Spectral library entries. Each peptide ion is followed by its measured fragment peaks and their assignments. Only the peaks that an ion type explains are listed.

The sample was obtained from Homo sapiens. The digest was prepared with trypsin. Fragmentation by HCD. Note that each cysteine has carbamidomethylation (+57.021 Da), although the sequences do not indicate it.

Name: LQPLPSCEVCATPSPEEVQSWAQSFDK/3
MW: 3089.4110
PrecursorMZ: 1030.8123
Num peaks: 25
225.123 29 b2-NH3
242.150 100 b2
262.140 15 y2
339.203 28 b3
356.145 43 PEE internal
383.192 13 TPSP internal
409.208 21 y3
452.288 26 b4
455.212 25 PEEV internal
474.165 33 PSCE internal
496.241 40 y4
540.232 13 PSPEE internal
573.235 55 PSCEV internal
583.270 15 PEEVQ internal
624.299 19 y5
684.306 28 PLPSCE internal
695.336 53 y6
733.265 28 PSCEVC internal
881.420 34 y7
968.458 38 y8
1024.522 21 b9
1096.516 43 y9
1311.582 18 y23-NH3++
1550.737 28 y13
1734.825 35 y15
Conf.: 0.99

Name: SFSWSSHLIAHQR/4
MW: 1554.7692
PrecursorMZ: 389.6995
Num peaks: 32
110.072 18 immonium H
120.081 56 immonium F
159.092 7 immonium W
175.119 9 y1
207.113 100 a2
220.623 2 y3++
225.098 2 SH internal
235.108 9 b2
246.124 38 SW-CO internal
251.151 2 HL internal
256.109 2 SW-H2O internal
274.119 12 SW internal
294.120 5 SSH-H2O internal
303.177 3 y2
312.130 12 SSH internal
367.941 2 y12++++
369.226 2 y6++
385.199 2 p-H2O++++
412.219 3 y10+++
425.215 8 SSHL internal
437.755 20 y7++
440.237 13 y3
441.231 6 y11+++
481.272 4 y8++
511.275 20 y4
515.781 2 y9-H2O++
524.787 66 y9++
617.826 8 y10++
624.357 30 y5
682.338 2 b12-H2O++
720.418 2 y6-NH3
737.442 20 y6
Conf.: 0.99

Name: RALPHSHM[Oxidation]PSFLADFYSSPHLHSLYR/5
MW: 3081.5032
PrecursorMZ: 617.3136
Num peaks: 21
110.072 20 immonium H
120.081 94 immonium F
136.076 33 immonium Y
341.229 7 b3
400.219 25 b7++
451.266 7 y3
463.253 11 y7++
511.781 54 y8++
538.299 8 y4
555.297 22 y9++
575.341 7 b5
598.812 100 y10++
675.357 30 y5
680.345 84 y11++
753.877 36 y12++
754.380 48 y12++ iso1
799.429 10 b7
811.392 44 y13++
846.908 39 y14++
1022.544 20 y8
1109.586 6 y9
Conf.: 0.85
Could also be: RALPHSHMP[Oxidation]SFLADFYSSPHLHSLYR (0.05)